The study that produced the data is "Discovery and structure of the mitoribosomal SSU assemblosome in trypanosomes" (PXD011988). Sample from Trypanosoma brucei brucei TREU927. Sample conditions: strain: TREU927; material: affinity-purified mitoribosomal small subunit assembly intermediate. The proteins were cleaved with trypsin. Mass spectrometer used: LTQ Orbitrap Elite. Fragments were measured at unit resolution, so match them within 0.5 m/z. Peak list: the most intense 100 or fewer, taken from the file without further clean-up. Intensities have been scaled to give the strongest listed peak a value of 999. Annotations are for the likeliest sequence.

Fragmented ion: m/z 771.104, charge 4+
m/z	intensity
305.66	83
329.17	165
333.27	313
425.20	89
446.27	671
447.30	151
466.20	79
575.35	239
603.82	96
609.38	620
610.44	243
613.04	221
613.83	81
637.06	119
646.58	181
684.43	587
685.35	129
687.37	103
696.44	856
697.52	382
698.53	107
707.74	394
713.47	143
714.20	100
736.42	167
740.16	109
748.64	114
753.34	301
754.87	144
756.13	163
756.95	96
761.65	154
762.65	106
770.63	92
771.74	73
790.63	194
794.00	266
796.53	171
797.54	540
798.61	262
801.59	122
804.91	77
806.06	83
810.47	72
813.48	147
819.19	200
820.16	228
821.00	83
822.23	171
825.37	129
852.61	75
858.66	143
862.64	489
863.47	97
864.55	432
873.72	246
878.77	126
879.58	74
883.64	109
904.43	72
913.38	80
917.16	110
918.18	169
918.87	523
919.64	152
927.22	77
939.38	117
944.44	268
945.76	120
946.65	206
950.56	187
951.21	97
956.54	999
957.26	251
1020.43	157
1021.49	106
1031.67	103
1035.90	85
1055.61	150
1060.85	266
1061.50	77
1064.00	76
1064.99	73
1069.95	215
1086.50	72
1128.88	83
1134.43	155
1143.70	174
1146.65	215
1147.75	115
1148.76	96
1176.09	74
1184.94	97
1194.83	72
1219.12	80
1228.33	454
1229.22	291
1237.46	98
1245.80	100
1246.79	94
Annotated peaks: [(333.27, "y3"), (446.27, "y4"), (609.38, "y5"), (696.44, "y6"), (797.54, "y7"), (944.44, "y8"), (1031.67, "y9"), (1146.65, "y10"), (748.64, "y13(2+)"), (806.06, "y14(2+)"), (927.22, "y16(2+)"), (956.54, "y25(3+)"), (329.17, "b3"), (736.42, "b13(2+)"), (794.00, "b14(2+)"), (862.64, "b15(2+)"), (918.87, "b16(2+)"), (913.38, "b8-NH3"), (1086.50, "a10"), (447.30, "y4 iso1"), (610.44, "y5 iso1"), (697.52, "y6 iso1"), (798.61, "y7 iso1"), (1147.75, "y10 iso1")]
Potential peptides:
  SQLYMGPDLADLEDHLVDSFTSYLSAR plus a potassium ion in place of a proton (+37.956 Da), site not determined: probable, 90%
Protein match: p22 protein (Tb06.4M18.910, Q584R4)
Precursor neutral mass: 3080.387 Da